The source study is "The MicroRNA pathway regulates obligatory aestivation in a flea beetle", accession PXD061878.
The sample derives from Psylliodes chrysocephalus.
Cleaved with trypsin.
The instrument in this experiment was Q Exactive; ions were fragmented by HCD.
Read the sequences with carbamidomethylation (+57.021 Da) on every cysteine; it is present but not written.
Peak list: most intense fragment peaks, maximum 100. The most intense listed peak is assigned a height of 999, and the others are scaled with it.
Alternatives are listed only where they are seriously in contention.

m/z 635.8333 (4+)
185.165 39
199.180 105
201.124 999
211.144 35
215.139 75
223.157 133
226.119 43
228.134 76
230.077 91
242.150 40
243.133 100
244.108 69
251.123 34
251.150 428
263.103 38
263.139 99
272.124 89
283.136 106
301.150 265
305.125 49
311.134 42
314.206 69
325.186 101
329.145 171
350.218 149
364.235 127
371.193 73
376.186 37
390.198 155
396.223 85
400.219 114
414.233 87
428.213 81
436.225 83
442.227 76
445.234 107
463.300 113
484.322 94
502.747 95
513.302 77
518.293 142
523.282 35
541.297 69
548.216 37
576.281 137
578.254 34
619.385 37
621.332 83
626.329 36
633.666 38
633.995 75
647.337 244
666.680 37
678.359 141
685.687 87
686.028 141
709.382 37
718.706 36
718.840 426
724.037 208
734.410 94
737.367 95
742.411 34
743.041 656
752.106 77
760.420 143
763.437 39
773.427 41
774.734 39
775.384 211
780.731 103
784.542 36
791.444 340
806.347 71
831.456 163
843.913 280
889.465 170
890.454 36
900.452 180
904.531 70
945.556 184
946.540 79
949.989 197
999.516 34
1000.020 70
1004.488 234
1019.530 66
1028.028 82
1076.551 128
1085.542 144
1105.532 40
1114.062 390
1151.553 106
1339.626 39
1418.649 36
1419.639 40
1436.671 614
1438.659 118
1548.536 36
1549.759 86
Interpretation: SIIGN[+0.9840]GVVIHLPGMFDEIEKNEK - 0.98
Modifications: deamidation on N5; Molecular formula: C113H182N28O36S; Mass error: +1.9 ppm; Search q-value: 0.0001; From protein: Adenylosuccinate synthetase (PSYICH_LOCUS11060, A0A9P0CX26); Position in protein: 88-110; Organism: Psylliodes chrysocephalus
Peak labels: 390.198: y3, 518.293: y4, 647.337: y5, 760.420: y6, 889.465: y7, 445.234: y7²⁺, 1004.488: y8, 502.747: y8²⁺, 1151.553: y9, 576.281: y9²⁺, 1339.626: y11, 1436.671: y12, 718.840: y12²⁺, 1549.759: y13, 775.384: y13²⁺, 843.913: y14²⁺, 900.452: y15²⁺, 949.989: y16²⁺, 633.666: y16³⁺, 999.516: y17²⁺, 666.680: y17³⁺, 1028.028: y18²⁺, 685.687: y18³⁺, 1085.542: y19²⁺, 724.037: y19³⁺, 1114.062: y20²⁺, 743.041: y20³⁺, 780.731: y21³⁺, 201.124: b2, 314.206: b3, 742.411: y6-H2O, 436.225: y7-H2O²⁺, 1418.649: y12-H2O, 1419.639: y12-NH3, 1019.530: y18-NH3²⁺, 1076.551: y19-H2O²⁺, 1105.532: y20-NH3²⁺, 211.144: int. LP, 215.139: int. EI-CO, 223.157: int. IH-CO, 230.077: int. GN[+0.9840]G, 243.133: int. EI, 251.150: int. IH, 263.103: int. FD, 272.124: int. N[+0.9840]GV, 329.145: int. GN[+0.9840]GV, 350.218: int. VIH, 364.235: int. IHL, 371.193: int. N[+0.9840]GVV, 463.300: int. VIHL, 548.216: int. PGMFD, 633.995: y16³⁺+i, 1000.020: y17²⁺+i